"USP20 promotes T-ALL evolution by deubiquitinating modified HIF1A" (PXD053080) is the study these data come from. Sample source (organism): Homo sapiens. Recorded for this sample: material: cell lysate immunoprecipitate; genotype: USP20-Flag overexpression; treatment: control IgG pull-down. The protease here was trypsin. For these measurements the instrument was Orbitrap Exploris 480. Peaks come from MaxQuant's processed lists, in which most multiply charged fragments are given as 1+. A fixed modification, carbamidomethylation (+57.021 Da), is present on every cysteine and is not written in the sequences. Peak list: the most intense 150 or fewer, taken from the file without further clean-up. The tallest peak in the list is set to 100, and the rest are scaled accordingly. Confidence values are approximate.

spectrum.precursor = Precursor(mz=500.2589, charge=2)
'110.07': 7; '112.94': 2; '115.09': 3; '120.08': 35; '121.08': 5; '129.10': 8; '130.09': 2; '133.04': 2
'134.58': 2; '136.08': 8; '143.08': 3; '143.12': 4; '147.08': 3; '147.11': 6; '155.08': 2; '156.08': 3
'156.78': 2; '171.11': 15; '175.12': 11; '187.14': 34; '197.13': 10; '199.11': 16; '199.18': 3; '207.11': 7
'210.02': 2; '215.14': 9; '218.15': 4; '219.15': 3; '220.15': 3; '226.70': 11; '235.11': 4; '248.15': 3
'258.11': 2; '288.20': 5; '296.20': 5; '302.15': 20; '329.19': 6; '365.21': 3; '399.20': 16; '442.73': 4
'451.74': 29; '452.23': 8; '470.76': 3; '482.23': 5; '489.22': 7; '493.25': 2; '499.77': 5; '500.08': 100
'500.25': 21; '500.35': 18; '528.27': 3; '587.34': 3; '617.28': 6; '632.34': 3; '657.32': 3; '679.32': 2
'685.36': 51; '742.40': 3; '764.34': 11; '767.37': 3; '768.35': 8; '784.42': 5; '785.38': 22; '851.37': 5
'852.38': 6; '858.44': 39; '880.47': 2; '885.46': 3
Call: TIQEYFAK
How sure: 0.99
Modified residues: none
Elemental formula: C47H70N10O14
Theoretical neutral mass: 998.5073 Da
Precursor error: -4.0 ppm
Share of listed intensity explained: 27%
Bond coverage: 6 of 7
Taxon: Homo sapiens
Neutral mass: 998.503 Da
Residues the ladder does not order: T1-I2
Annotation: 120.08 immonium F; 121.08 immonium F isotope; 129.10 y1-H2O; 130.09 y1-NH3; 136.08 immonium Y; 147.11 y1; 187.14 a2; 197.13 b2-H2O; 215.14 b2; 218.15 y2; 365.21 y3; 528.27 y4; 617.28 b5-H2O; 657.32 y5; 764.34 b6-H2O; 767.37 y6-H2O; 768.35 y6-NH3; 785.38 y6; 880.47 y7-H2O